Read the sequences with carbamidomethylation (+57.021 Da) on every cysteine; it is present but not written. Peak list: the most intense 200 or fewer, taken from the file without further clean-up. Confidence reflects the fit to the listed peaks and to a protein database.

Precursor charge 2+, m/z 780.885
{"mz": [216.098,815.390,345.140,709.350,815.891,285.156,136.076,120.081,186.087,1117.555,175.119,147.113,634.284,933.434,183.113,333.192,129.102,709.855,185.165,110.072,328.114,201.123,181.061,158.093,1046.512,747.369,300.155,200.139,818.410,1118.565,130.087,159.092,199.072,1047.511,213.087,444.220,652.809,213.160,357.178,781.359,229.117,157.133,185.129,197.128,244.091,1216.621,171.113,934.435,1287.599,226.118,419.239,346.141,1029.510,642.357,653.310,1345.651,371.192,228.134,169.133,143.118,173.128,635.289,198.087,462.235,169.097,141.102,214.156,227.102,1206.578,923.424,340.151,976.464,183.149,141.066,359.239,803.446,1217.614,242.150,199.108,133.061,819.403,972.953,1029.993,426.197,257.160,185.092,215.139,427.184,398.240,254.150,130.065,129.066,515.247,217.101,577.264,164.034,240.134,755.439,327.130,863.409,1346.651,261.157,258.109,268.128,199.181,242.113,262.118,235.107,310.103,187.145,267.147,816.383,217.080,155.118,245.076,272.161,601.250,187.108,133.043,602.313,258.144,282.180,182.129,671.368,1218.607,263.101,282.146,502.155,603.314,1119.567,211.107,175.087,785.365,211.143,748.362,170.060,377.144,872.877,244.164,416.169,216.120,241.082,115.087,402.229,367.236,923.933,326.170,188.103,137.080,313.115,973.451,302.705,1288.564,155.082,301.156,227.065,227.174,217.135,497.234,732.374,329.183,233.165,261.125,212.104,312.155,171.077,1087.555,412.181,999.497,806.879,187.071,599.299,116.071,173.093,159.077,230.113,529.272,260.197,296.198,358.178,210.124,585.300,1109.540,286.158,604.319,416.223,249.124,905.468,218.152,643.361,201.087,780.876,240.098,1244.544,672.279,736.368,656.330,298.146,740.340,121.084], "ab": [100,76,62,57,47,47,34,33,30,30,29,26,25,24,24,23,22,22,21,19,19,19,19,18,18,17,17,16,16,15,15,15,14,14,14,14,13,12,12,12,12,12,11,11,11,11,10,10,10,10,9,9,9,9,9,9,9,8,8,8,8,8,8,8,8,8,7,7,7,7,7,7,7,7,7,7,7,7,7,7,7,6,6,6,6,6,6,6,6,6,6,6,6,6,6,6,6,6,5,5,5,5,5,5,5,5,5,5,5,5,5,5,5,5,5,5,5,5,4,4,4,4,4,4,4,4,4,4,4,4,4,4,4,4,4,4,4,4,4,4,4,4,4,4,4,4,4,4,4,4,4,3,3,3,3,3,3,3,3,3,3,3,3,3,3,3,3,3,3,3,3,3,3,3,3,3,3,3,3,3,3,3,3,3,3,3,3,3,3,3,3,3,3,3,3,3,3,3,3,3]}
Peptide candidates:
#1 SQEVAIDALGDEWK (99%)
Molecular formula: C68H105N17O25; Theoretical neutral mass: 1559.7468 Da; Explained intensity: 34%; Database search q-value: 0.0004; Taxon: Caenorhabditis elegans; Residues whose order the peaks leave open: S1-Q2
Labelled peaks:
216.098,b_2
345.140,b_3
1117.555,y_10
147.113,y_1
634.284,y_5
933.434,y_8
333.192,y_2
129.102,y_1-H2O
328.114,b_3-NH3
1046.512,y_9
747.369,y_6
300.155,int. EVA
818.410,y_7
1118.565,y_10 iso1
130.087,y_1-NH3
159.092,imm(W)
199.072,b_2-NH3
1047.511,y_9 iso1
444.220,y_3-H2O
357.178,int. QEV
1216.621,y_11
934.435,y_8 iso1
346.141,b_3 iso1
1345.651,y_12
371.192,int. AIDA
635.289,y_5 iso1
198.087,b_2-H2O
462.235,y_3
1217.614,y_11 iso1
242.150,int. ALG
426.197,b_4-H2O
427.184,b_4-NH3
515.247,b_5
217.101,b_2 iso1
577.264,y_4
327.130,b_3-H2O
1346.651,y_12 iso1
1218.607,y_11 iso2
282.146,int. EVA-H2O
1119.567,y_10 iso2
188.103,a_2
301.156,int. EVA iso1
497.234,b_5-H2O
358.178,int. QEV iso1
780.876,prec++

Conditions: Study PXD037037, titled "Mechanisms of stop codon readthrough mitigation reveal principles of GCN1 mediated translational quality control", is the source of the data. The study covers Caenorhabditis elegans and Homo sapiens. Proteins were cut into peptides with trypsin. Note that the data were acquired on Q Exactive HF with HCD fragmentation.